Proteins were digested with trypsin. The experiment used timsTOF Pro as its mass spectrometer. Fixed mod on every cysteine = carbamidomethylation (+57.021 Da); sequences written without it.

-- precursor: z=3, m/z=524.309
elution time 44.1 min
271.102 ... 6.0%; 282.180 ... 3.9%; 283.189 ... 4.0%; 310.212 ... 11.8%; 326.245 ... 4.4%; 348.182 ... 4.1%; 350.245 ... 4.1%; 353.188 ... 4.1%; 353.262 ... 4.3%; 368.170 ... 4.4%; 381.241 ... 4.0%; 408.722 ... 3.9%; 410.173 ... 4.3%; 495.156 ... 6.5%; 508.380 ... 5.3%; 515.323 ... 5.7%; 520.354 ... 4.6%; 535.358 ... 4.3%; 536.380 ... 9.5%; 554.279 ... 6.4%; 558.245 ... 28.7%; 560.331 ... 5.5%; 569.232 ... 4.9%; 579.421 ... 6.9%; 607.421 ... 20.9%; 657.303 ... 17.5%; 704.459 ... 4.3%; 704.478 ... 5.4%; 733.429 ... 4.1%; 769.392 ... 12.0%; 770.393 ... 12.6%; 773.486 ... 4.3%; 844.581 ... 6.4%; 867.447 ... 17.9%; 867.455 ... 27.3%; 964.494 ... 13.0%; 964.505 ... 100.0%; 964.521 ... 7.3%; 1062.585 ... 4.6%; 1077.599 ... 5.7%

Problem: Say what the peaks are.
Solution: y4 at 558.245 | y5 at 657.303 | y6 at 770.393 | y7 at 867.447 | y8 at 964.505 | y9 at 1077.599 | b3 at 282.180 | b6 at 607.421 | b7 at 704.478 | y3-NH3 at 410.173 | a6 at 579.421 | int PLV at 310.212 | int LVL at 326.245 | int PLVLL at 536.380

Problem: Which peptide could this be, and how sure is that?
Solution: APLVLLPPLVMHDR (very high, 99%)

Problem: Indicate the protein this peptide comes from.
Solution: Methyltransferase (CCNA_02199, A0A0H3C9T1), residues 213 to 226.

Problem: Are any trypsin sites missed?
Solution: Count: 0.

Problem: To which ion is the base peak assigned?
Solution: m/z 964.505 = y8; the last 8 residues (PPLVMHDR), charge 1+.